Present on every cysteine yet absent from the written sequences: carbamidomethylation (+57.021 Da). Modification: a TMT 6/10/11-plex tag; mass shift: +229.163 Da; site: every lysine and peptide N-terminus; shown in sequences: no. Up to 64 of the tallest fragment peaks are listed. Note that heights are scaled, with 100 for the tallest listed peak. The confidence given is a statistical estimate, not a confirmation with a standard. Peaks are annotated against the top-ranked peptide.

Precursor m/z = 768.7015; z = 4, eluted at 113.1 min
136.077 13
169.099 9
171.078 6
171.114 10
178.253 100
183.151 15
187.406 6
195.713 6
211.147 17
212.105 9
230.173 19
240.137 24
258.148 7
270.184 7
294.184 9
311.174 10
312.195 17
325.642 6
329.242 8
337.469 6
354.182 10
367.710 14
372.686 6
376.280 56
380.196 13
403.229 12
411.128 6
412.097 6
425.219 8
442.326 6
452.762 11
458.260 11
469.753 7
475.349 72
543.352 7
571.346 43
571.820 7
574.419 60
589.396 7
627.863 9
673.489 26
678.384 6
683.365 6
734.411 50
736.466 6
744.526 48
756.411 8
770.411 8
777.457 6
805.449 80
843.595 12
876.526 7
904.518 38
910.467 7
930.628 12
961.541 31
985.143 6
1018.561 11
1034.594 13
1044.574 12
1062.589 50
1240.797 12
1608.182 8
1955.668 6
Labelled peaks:
376.280	y1
475.349	y2
574.419	y3
673.489	y4
744.526	y5
843.595	y6
930.628	y7
1240.797	y11
458.260	b2
571.346	b3
734.411	b4
805.449	b5
904.518	b6
961.541	b7
1062.589	b8
1044.574	b8-18
543.352	a3
777.457	a5
876.526	a6
1034.594	a8
169.099	PA internal
171.114	AV internal
183.151	PL-28 internal
211.147	PL internal
212.105	NP internal
240.137	PAA internal
258.148	VGT internal
270.184	VAV internal
294.184	TPL-18 internal
311.174	PAAA internal
312.195	TPL internal
354.182	ANPA internal
136.077	Y immonium
230.173	intact tag
Rank 1: NNLYAVGTPLTSSVANPAAASVAVVVK
Confidence: confident
Other possibilities: none in contention
Molecular formula: C132[13C]8H233N33[15N]2O41
Calculated monoisotopic mass: 3070.7432 Da
Mass error: +10.9 ppm
Bond coverage: 15 of 26
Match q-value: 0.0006
Protein: Putative cell wall binding repeat 2-containing protein (Dhaf_4483, B8FWI6)
Location: 993-1019
Taxon: Desulfitobacterium hafniense
Specificity: one end was not made by the enzyme

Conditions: Sample origin: Desulfitobacterium hafniense DCB-2. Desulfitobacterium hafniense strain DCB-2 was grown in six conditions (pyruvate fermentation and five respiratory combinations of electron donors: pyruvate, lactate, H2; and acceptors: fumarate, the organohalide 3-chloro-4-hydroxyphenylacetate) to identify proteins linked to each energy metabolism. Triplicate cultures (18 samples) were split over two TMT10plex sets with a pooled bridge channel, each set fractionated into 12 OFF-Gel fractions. Conditions of this sample: strain: DCB-2; material: cells; extract: OFF-Gel peptide fraction; fraction: 12. The protein sample was treated with trypsin for digestion. The measurements used Orbitrap Fusion Lumos as the mass spectrometer and HCD for fragmentation.